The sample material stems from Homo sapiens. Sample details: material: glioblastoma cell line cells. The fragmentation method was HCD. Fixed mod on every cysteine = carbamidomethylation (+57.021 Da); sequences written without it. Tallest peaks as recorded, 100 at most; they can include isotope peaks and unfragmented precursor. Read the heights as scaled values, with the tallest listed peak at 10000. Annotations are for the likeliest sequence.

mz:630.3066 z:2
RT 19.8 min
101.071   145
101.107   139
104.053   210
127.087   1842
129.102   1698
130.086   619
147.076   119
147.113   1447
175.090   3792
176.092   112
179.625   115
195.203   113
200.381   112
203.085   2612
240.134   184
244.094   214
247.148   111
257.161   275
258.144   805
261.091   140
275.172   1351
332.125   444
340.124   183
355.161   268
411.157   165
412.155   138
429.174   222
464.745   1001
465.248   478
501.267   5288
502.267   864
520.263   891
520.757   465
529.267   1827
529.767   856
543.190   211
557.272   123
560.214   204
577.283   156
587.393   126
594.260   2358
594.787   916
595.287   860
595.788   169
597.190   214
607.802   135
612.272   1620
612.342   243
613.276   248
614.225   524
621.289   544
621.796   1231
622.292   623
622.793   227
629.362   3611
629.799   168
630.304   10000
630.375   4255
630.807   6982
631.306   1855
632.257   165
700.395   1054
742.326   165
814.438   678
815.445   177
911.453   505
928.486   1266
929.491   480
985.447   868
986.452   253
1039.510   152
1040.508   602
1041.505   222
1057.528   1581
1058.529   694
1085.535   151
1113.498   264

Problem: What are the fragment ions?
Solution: y1+ at 147.11; y2+ at 275.17; y4+ at 501.27; y6+ at 700.40; y7+ at 814.44; y8+ at 928.49; y8++ at 464.75; y9+ at 1057.53; y9++ at 529.27; y10++ at 594.79; b2+ at 203.09; b3+ at 332.13; b5+ at 560.21; b9+ at 985.45; b10+ at 1113.50; y1-H2O+ at 129.10; y1-NH3+ at 130.09; y2-H2O+ at 257.16; y2-NH3+ at 258.14; y8-NH3+ at 911.45; y9-H2O+ at 1039.51; y9-NH3+ at 1040.51; y9-H2O++ at 520.26; y9-NH3++ at 520.76; b5-NH3+ at 543.19; b6-NH3+ at 614.23; b7-NH3+ at 742.33; a2+ at 175.09; precursor-NH3++ at 621.80; precursor++ at 630.30; int Q(deam)N at 244.09; int MQ(deam) at 261.09; int PEQ at 355.16; int Q(deam)NNA at 429.17; Imm-Q at 101.07; Imm-K at 101.11; Imm-M at 104.05; a2+ iso1 at 176.09; y8++ iso1 at 465.25; y4+ iso1 at 502.27; y9++ iso1 at 529.77; y10++ iso1 at 595.29; y10++ iso2 at 595.79; precursor-NH3++ iso1 at 622.29; precursor-NH3++ iso2 at 622.79; precursor++ iso1 at 630.81; precursor++ iso2 at 631.31; y7+ iso1 at 815.45; y8+ iso1 at 929.49; b9+ iso1 at 986.45; y9-NH3+ iso1 at 1041.51; y9+ iso1 at 1058.53

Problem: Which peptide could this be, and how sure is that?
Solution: AMQ(deam)NNAKPEQK (0.99)

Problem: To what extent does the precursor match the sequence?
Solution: That is an error of +0.8 ppm, since the calculated m/z is 630.3061.

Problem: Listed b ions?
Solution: b2, b3, b5, b9 and b10.

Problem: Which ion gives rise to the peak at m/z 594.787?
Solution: The peak at m/z 594.787 comes from y10++, that is, the last 10 residues (MQNNAKPEQK), charge 2+.